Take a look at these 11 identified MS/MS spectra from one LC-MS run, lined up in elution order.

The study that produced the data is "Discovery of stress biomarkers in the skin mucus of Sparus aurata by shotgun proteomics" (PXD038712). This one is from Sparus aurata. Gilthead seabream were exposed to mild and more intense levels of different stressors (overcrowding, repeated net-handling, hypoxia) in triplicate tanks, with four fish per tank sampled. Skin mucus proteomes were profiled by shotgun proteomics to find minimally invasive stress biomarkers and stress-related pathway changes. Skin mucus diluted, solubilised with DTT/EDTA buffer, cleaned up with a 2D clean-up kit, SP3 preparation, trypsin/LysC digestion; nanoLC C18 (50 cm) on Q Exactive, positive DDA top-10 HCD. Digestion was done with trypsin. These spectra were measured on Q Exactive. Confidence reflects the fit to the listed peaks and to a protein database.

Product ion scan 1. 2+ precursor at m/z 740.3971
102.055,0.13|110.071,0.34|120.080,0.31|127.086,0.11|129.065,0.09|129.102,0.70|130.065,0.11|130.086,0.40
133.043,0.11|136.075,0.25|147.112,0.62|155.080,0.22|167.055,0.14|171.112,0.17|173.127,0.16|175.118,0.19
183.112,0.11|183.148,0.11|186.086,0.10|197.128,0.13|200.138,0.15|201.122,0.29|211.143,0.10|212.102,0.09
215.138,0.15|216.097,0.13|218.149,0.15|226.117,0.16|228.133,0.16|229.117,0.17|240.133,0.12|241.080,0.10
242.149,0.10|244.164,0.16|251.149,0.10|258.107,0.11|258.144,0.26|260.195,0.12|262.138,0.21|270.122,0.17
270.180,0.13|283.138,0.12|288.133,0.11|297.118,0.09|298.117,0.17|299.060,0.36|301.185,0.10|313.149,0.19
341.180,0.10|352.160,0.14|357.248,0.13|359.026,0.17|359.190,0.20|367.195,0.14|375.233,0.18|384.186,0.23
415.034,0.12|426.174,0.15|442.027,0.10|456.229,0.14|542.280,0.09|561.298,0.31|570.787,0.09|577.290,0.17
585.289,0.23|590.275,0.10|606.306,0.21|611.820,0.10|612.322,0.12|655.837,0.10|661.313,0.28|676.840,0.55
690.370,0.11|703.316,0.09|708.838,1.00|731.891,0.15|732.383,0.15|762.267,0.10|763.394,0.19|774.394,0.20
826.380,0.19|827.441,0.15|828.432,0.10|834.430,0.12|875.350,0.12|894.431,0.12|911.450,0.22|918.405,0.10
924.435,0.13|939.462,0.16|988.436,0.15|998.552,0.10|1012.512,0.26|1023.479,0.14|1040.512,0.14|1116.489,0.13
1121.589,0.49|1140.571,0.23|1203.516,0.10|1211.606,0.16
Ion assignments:
147.112  y1
262.138  y2
590.275  y5
661.313  y6
774.394  y7
911.450  y8
456.229  y8 2+
1121.589  y10
561.298  y10 2+
611.820  y11 2+
258.144  b3
359.190  b4
129.102  y1-H2O
130.086  y1-NH3
894.431  y8-NH3
240.133  b3-H2O
341.180  b4-H2O
102.055  immonium E
110.071  immonium H
612.322  y11 2+ 13C
Proposed peptide: SGLTPLHLAAQEDK [99%]
PTMs: none
Calculated monoisotopic mass: 1478.7729 Da
Intensity explained: 28%
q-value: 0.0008
Protein match: Ankyrin 3 (ANK3, A0A671Z1N5)

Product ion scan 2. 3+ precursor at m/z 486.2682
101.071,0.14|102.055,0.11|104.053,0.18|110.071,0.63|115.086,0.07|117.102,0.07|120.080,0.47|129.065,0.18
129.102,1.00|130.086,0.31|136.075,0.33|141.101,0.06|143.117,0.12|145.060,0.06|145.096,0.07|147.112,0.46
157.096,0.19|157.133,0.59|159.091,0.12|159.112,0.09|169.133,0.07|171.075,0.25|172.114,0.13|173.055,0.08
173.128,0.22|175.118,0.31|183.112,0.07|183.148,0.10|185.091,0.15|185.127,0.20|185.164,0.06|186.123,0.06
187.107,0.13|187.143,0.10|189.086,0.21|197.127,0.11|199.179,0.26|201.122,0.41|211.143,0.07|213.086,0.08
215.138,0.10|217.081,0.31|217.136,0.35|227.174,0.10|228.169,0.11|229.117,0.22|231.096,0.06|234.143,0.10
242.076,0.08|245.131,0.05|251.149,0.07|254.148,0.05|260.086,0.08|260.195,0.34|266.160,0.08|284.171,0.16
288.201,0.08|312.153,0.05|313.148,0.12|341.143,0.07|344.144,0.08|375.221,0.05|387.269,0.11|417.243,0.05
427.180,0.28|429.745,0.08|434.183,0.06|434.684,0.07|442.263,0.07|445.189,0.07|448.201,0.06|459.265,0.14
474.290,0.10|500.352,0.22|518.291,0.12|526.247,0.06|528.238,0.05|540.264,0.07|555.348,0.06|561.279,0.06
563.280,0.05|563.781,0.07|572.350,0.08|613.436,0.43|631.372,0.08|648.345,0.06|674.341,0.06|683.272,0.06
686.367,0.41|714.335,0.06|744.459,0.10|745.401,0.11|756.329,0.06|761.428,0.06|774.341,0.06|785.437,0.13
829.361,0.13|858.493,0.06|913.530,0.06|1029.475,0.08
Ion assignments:
147.112  y1
260.195  y2
375.221  y3
474.290  y4
686.367  y6
785.437  y7
913.530  y8
217.081  b2
445.189  b4
129.102  y1-H2O
130.086  y1-NH3
312.153  b3-H2O
427.180  b4-H2O
526.247  b5-H2O
189.086  a2
Proposed peptide: TDIDVKVPDVDIK [99%]
PTMs: none
Calculated monoisotopic mass: 1455.7821 Da
Intensity explained: 26%
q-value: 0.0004
Protein match: AHNAK nucleoprotein (AHNAK, A0A671VWS5)

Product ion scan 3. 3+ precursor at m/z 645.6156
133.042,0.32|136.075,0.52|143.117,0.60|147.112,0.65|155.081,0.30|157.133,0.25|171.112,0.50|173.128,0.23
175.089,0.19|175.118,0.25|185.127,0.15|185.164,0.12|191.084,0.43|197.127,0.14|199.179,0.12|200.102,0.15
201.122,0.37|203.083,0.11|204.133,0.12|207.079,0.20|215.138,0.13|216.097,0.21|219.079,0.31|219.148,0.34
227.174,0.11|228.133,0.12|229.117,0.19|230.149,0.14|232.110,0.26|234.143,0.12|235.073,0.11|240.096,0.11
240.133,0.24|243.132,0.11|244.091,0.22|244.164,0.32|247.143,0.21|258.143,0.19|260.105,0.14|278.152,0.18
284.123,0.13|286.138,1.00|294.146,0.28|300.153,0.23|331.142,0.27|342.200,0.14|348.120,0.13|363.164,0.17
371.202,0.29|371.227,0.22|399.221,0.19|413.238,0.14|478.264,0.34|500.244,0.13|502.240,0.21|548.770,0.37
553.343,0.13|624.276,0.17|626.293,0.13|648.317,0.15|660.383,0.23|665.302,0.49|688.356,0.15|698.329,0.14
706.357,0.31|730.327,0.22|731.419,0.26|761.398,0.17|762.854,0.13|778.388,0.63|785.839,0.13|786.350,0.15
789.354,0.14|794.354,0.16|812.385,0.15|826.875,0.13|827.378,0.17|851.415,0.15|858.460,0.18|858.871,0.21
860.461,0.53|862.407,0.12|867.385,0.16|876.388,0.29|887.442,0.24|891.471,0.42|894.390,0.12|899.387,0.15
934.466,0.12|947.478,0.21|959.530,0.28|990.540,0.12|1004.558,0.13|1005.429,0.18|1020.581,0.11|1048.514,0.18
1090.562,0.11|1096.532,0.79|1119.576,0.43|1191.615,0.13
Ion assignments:
147.112  y1
278.152  y2
478.264  y4
730.327  y12 2+
794.354  y13 2+
858.871  y14 2+
894.390  y15 2+
219.079  b2
348.120  b3
698.329  y12-CH4SO 2+
785.839  y13-NH3 2+
826.875  y14-CH4SO 2+
155.081  b2-CH4SO
284.123  b3-CH4SO
191.084  a2
624.276  precursor-CH4SO 3+
136.075  immonium Y
827.378  y14-CH4SO 2+ 13C
Proposed peptide: M(+15.99)AEQAERYEDM(+15.99)ASLMK [85%]; else something else [15%]
PTMs: oxidation on M1 and oxidation on M11
Calculated monoisotopic mass: 1933.8220 Da
Intensity explained: 19%
Protein match: 14-3-3 domain-containing protein (ywhaz, A0A671TNW1)

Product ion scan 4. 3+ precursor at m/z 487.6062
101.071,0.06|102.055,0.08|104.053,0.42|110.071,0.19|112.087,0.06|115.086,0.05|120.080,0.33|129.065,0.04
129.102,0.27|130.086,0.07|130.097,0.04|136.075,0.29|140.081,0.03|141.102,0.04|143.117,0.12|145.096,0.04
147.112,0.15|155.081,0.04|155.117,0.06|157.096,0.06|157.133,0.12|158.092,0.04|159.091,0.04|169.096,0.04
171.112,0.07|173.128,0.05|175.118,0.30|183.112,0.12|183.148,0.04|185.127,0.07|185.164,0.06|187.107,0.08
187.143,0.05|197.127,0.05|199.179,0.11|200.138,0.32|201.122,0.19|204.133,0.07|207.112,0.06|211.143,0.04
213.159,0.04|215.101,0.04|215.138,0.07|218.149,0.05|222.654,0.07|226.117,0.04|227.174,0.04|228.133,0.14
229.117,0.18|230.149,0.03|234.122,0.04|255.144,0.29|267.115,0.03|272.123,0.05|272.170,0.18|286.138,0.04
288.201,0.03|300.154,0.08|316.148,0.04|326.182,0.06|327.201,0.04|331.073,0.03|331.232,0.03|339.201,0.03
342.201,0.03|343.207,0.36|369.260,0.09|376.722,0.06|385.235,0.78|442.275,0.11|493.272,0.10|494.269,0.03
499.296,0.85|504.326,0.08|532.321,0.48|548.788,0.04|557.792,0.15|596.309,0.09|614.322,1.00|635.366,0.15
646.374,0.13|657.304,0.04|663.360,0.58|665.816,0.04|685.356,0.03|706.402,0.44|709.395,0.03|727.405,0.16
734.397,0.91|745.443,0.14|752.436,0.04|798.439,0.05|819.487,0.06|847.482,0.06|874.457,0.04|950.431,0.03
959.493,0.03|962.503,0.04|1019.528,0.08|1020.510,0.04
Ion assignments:
175.118  y1
272.170  y2
343.207  y3
442.275  y4
499.296  y5
614.322  y6
727.405  y7
798.439  y8
369.260  b3
532.321  b4
663.360  b5
734.397  b6
847.482  b7
962.503  b8
1019.528  b9
158.092  y1-NH3
255.144  y2-NH3
326.182  y3-NH3
596.309  y6-H2O
709.395  y7-H2O
120.080  b2-NH3 2+
504.326  a4
635.366  a5
706.402  a6
819.487  a7
129.102  internal-GV-CO
141.102  internal-AP-CO
143.117  internal-VA-CO
157.096  internal-GV
157.133  internal-AI-CO
169.096  internal-AP
171.112  internal-VA
185.127  internal-AI
185.164  internal-VL-CO
201.122  internal-ID-CO
213.159  internal-VL
228.133  internal-GVA
229.117  internal-ID
272.123  internal-DGV
286.138  internal-IDG
300.154  internal-AID
104.053  immonium M
112.087  immonium R-NH3
136.075  immonium Y
Proposed peptide: RVLYMAIDGVAPR [99%]
PTMs: none
Calculated monoisotopic mass: 1459.7970 Da
Intensity explained: 68%
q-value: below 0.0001
Protein match: 5'-3' exoribonuclease (XRN2, A0A671WZZ8)

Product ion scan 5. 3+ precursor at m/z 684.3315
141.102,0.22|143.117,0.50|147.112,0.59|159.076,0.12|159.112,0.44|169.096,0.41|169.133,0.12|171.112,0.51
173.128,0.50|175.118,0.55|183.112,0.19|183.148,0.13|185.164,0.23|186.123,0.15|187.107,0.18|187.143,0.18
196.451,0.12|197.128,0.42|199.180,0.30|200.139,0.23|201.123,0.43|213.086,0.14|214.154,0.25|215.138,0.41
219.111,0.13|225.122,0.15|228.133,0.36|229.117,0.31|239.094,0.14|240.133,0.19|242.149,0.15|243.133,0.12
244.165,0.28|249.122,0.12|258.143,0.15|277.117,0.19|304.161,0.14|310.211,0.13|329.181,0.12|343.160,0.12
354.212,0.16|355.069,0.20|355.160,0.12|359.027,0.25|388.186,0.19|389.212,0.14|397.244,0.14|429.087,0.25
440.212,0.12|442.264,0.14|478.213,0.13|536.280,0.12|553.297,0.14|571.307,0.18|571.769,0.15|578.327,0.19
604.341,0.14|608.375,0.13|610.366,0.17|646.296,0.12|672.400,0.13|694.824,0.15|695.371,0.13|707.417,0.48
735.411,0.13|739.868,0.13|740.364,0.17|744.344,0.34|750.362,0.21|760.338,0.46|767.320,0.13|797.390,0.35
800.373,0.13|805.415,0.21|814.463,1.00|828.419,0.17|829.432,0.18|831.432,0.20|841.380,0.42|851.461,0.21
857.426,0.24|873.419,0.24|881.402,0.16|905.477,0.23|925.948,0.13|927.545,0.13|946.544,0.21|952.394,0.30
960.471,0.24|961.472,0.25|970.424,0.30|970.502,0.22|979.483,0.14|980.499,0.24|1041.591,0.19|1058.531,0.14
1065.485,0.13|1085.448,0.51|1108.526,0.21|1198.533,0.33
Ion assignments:
147.112  y1
478.213  y4
767.320  y7
952.394  y9
1065.485  y10
646.296  b5
760.338  b6
873.419  b7
Proposed peptide: RM(+15.99)ENVNILIANTGMDTDK [90%]
PTMs: oxidation on M2
Calculated monoisotopic mass: 2049.9823 Da
Intensity explained: 9%
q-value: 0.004
Protein match: T-complex protein 1 subunit beta (CCT2, A0A671W8P1)
Further peaks fit a co-eluting peptide: AVLDEGGFFEER, 2+, precursor 684.83. Ions: b2 171.112, y1 175.118, y2 304.161, y7 841.380, y8 970.424, y9 1085.448, y10 1198.533

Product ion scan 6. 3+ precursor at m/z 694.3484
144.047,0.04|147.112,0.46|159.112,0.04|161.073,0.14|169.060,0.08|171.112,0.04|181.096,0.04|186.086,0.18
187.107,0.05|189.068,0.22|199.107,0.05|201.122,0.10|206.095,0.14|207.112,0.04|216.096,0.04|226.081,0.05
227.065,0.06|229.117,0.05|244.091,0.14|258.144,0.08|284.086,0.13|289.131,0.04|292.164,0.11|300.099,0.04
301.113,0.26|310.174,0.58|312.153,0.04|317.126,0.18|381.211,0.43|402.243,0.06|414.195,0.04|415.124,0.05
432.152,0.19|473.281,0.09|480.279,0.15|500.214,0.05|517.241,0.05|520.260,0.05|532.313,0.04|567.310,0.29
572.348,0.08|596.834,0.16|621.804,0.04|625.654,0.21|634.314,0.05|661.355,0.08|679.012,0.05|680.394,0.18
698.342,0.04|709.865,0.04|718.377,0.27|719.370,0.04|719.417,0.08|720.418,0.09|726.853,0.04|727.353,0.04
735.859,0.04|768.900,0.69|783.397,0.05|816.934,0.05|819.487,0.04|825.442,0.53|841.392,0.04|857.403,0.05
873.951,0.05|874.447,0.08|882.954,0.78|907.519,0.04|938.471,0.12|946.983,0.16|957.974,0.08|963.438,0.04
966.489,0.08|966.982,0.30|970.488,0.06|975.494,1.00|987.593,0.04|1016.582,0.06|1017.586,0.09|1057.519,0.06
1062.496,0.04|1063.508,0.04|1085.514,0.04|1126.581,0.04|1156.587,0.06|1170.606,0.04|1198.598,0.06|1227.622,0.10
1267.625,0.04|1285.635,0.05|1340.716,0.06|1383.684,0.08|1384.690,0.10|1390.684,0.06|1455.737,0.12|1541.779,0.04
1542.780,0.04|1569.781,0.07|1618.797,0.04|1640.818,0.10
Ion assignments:
147.112  y1
310.174  y2
381.211  y3
480.279  y4
567.310  y5
680.394  y6
907.519  y8
532.313  y9 2+
596.834  y10 2+
661.355  y11 2+
718.377  y12 2+
768.900  y13 2+
825.442  y14 2+
882.954  y15 2+
946.983  y16 2+
975.494  y17 2+
189.068  b2
317.126  b3
432.152  b4
292.164  y2-H2O
709.865  y12-NH3 2+
816.934  y14-NH3 2+
873.951  y15-H2O 2+
874.447  y15-NH3 2+
938.471  y16-NH3 2+
966.489  y17-H2O 2+
966.982  y17-NH3 2+
300.099  b3-NH3
415.124  b4-NH3
161.073  a2
289.131  a3
159.112  internal-SV-CO
171.112  internal-VA
186.086  internal-GQ
187.107  internal-SV
201.122  internal-LS
216.096  internal-TN
229.117  internal-DL
244.091  internal-QD
258.144  internal-SVA
301.113  internal-GQD
414.195  internal-GQDL
Proposed peptide: MGQDLTNEERNLLSVAYK [99%]
PTMs: none
Calculated monoisotopic mass: 2080.0259 Da
Intensity explained: 71%
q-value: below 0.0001
Protein match: 14-3-3 domain-containing protein (ywhaq, A0A671YPV9)

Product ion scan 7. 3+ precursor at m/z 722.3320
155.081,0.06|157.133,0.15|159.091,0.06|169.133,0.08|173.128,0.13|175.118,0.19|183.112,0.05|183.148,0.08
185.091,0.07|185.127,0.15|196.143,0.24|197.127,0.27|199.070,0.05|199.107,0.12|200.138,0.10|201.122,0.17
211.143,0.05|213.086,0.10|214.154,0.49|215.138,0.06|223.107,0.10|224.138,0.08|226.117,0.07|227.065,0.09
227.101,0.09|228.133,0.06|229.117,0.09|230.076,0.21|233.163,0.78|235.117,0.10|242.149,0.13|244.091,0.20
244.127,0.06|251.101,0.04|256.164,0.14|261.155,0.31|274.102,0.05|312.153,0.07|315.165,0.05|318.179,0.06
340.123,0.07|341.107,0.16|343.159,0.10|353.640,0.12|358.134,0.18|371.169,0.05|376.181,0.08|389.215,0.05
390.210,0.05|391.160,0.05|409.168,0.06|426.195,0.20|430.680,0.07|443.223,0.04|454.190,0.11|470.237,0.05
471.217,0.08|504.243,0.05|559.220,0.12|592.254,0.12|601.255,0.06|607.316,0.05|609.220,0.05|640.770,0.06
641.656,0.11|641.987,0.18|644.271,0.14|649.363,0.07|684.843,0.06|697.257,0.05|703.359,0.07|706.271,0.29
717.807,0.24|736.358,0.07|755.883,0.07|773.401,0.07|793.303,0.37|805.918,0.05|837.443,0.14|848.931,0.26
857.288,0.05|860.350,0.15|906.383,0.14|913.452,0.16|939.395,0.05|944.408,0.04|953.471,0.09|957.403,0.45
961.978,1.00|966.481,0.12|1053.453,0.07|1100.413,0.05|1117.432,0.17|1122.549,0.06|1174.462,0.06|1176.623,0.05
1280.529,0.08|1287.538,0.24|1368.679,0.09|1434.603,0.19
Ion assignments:
376.181  y3
592.254  y5
860.350  y7
430.680  y7 2+
957.403  y8
1117.432  y9
559.220  y9 2+
1287.538  y11
644.271  y11 2+
1434.603  y12
717.807  y12 2+
261.155  b2
389.215  b3
504.243  b4
244.127  y2-NH3
706.271  y6-NH3
353.640  y6-NH3 2+
939.395  y8-H2O
1100.413  y9-NH3
601.255  b5-NH3
944.408  b16-NH3 2+
233.163  a2
318.179  internal-IFG
343.159  internal-DNI
358.134  internal-QDN
371.169  internal-IC(+57.02)P
471.217  internal-IQDN
697.257  internal-PHMTDD
Proposed peptide: FIQDNIFGIC(+57.02)PHMTDDNK [99%]
PTMs: carbamidomethylation on C10
Calculated monoisotopic mass: 2163.9718 Da
Intensity explained: 34%
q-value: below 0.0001
Protein match: Protein disulfide-isomerase (PDIA3, A0A671XUZ4)

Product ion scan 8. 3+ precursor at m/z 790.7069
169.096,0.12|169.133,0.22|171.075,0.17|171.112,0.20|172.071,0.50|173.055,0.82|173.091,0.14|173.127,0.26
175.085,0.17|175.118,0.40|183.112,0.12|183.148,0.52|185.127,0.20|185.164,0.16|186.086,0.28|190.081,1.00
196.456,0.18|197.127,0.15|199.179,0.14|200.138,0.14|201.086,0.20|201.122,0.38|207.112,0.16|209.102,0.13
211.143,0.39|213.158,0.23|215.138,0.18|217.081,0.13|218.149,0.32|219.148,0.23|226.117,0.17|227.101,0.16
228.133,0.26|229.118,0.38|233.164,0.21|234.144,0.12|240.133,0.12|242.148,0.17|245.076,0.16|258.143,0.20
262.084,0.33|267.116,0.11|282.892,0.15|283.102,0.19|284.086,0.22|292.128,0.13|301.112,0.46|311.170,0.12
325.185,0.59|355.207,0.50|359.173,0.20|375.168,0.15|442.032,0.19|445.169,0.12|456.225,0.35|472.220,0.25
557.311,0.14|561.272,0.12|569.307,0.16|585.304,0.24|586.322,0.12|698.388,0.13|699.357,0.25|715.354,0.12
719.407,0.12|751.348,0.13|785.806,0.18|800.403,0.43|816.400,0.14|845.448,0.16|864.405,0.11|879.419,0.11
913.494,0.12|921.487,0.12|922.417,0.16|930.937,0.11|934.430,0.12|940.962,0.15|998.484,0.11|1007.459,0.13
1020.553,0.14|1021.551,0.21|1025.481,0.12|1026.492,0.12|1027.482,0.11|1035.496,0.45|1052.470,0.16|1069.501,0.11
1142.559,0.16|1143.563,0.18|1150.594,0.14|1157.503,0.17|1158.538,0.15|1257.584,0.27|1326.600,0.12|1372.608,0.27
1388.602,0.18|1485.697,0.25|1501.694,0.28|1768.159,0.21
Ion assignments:
218.149  y2
355.207  y3
699.357  y6
800.403  y7
913.494  y8
1142.559  y11
1257.584  y12
1372.608  y13
1485.697  y14
1035.496  y19 2+
173.055  b2
301.112  b3
998.484  b9
200.138  y2-H2O
201.122  y2-NH3
864.405  y16-H2O 2+
1026.492  y19-H2O 2+
283.102  b3-H2O
284.086  b3-NH3
325.185  internal-PLN
375.168  internal-LNM(+15.99)
472.220  internal-PLNM(+15.99)
585.304  internal-PLNM(+15.99)I
698.388  internal-PLNM(+15.99)IL
1143.563  y11 13C
Proposed peptide: DGQPLNM(+15.99)ILDDGGDLTNMVHAK [95%]
PTMs: oxidation on M7
Calculated monoisotopic mass: 2369.0991 Da
Intensity explained: 33%
Protein match: adenosylhomocysteinase (AHCY, A0A671US62)

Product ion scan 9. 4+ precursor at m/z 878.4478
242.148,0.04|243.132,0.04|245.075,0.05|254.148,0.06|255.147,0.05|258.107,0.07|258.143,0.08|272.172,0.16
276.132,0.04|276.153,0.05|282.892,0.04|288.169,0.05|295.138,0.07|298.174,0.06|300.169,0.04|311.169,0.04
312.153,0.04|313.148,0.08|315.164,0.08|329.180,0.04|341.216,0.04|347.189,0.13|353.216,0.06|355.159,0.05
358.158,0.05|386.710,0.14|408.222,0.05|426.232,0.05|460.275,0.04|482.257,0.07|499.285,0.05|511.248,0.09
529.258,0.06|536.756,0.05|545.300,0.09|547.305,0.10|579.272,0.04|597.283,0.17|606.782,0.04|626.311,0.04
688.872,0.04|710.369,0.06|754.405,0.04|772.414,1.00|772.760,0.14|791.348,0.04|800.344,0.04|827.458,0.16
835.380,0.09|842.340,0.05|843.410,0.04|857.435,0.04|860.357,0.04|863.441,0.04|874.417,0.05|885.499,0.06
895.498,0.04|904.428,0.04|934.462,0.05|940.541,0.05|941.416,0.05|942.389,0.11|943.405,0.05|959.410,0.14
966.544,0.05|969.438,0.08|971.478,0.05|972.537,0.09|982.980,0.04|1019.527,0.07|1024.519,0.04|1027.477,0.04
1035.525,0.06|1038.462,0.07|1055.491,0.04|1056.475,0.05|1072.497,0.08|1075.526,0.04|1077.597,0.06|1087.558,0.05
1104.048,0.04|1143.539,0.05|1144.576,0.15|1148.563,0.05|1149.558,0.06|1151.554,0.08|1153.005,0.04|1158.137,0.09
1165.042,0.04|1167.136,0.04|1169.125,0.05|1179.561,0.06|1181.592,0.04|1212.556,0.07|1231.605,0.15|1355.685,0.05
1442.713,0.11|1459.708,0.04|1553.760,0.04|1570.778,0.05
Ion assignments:
276.153  y2
347.189  y3
460.275  y4
547.305  y5
772.414  y7
386.710  y7 2+
885.499  y8
972.537  y9
1087.558  y10
1144.576  y11
1231.605  y12
1459.708  y14
529.258  b5
860.357  b8
959.410  b9
1072.497  b10
1143.539  b11
1570.778  b15
258.143  y2-H2O
329.180  y3-H2O
754.405  y7-H2O
511.248  b5-H2O
842.340  b8-H2O
941.416  b9-H2O
942.389  b9-NH3
1212.556  b12-H2O
1553.760  b15-NH3
243.132  internal-LE
245.075  internal-ED
295.138  internal-PQS-H2O
298.174  internal-SIP
313.148  internal-PQS
315.164  internal-SLN
341.216  internal-LNL
353.216  internal-LPAA
358.158  internal-LED
426.232  internal-SIPQ
482.257  internal-PAALE
597.283  internal-PAALED
626.311  internal-PQSIAE
Proposed peptide: EATNLC(+57.02)NGVLASLNLPAALEDLSGDSIPQSIAEK [99%]
PTMs: carbamidomethylation on C6
Calculated monoisotopic mass: 3509.7559 Da
Intensity explained: 53%
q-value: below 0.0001
Protein match: Programmed cell death 6-interacting protein (pdcd6ip, A0A671U1Q6)

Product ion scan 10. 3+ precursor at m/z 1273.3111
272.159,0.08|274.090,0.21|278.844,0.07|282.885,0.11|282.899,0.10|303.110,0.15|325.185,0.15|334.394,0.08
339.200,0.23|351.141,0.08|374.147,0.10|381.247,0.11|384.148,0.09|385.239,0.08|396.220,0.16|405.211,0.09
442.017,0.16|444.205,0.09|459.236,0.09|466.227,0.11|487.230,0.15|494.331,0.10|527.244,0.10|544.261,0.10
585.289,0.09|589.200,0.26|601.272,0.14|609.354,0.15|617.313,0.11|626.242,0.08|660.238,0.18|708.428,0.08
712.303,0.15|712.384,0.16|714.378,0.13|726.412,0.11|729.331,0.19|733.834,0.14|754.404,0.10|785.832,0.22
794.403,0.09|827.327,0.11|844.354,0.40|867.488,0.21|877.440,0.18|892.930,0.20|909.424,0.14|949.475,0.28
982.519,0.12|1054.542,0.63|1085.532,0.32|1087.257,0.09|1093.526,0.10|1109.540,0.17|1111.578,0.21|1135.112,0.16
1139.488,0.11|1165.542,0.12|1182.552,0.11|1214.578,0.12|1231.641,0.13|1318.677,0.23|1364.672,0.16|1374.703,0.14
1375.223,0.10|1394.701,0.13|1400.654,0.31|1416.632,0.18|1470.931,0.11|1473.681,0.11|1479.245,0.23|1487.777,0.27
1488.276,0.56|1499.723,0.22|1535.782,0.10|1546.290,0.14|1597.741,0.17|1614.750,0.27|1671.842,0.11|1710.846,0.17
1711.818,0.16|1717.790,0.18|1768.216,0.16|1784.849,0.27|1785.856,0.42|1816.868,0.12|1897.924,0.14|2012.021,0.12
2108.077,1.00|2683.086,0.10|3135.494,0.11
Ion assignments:
714.378  y5
877.440  y6
1085.532  y8
1214.578  y9
1400.654  y10
1499.723  y11
1614.750  y12
1784.849  y14
892.930  y14 2+
1897.924  y15
949.475  y15 2+
2108.077  y17
1054.542  y17 2+
1318.677  y23 2+
1487.777  y26 2+
487.230  b5
601.272  b6
729.331  b7
844.354  b8
1182.552  b11
1597.741  b16
1710.846  b17
466.227  y7-NH3 2+
712.303  b7-NH3
827.327  b8-NH3
459.236  a5
272.159  internal-TGL
303.110  internal-AAC(+57.02)
339.200  internal-PLQ
374.147  internal-AAC(+57.02)A
381.247  internal-GLIP
385.239  internal-TGLI
396.220  internal-PLQG
405.211  internal-YLQ
494.331  internal-PLLGI
609.354  internal-PLLGID
1488.276  y26 2+ 13C
1785.856  y14 13C
Proposed peptide: IAAC(+57.02)ANQDPLQGSTGLIPLLGIDVWEHAYYLQYK [90%]
PTMs: carbamidomethylation on C4
Calculated monoisotopic mass: 3816.9185 Da
Intensity explained: 55%
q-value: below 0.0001

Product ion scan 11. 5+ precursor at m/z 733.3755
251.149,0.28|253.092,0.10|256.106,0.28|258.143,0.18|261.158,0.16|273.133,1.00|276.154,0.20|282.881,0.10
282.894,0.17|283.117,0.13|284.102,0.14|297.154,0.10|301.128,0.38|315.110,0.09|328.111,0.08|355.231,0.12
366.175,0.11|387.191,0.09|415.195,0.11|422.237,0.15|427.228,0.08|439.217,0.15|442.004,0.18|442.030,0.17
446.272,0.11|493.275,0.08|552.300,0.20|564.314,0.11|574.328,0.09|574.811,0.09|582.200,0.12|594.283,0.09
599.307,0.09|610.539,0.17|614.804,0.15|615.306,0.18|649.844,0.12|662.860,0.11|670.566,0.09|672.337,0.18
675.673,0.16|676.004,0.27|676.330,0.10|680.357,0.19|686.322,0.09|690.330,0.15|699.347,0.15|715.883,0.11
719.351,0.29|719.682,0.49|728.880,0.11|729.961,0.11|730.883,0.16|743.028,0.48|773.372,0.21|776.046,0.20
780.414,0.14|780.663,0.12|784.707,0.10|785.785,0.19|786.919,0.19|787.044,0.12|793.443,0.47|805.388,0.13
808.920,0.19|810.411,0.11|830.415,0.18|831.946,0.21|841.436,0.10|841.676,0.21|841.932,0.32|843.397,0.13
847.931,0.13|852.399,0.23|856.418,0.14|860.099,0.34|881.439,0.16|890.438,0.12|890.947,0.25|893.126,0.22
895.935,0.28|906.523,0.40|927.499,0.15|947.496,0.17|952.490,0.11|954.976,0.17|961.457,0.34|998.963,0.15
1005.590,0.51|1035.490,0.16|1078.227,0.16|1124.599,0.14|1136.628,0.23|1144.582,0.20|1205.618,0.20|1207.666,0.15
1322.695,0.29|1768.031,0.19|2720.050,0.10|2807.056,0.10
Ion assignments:
276.154  y2
439.217  y3
552.300  y4
680.357  y5
793.443  y6
906.523  y7
1005.590  y8
1136.628  y9
1207.666  y10
1322.695  y11
786.919  y13 2+
301.128  b2
258.143  y2-H2O
283.117  b2-H2O
284.102  b2-NH3
676.330  b12-NH3 2+
273.133  a2
729.961  precursor-NH3 5+
355.231  internal-ILQ
366.175  internal-DLH
Proposed peptide: NWMNSLGVRPNVHHIYGDLHDAMVILQLYEK [90%]
PTMs: none
Calculated monoisotopic mass: 3661.8286 Da
Intensity explained: 28%
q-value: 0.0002
Protein match: Plastin-3 (LOC115568982, A0A671WPF7)